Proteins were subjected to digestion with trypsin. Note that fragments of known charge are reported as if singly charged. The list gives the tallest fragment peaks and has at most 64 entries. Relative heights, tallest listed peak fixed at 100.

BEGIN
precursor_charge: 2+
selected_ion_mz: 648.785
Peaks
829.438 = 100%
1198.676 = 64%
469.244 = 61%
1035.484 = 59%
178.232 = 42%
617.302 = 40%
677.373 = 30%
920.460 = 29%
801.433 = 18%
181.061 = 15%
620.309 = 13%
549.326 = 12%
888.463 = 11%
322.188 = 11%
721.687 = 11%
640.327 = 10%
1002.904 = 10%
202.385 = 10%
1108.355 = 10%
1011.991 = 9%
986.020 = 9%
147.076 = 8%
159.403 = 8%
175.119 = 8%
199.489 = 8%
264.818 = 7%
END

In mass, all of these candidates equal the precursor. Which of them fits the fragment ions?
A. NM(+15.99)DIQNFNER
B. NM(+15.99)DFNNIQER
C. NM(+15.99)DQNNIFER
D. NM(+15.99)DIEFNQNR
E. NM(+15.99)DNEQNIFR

E. Count the b and y ions that match: 3 for A, 3 for B, 3 for C, 3 for D and 5 for E.

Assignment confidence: confident, 99%
Matched peaks:
* 1035.48 = y8+
* 677.37 = y5+
* 920.46 = y7+
* 322.19 = y2+
* 175.12 = y1+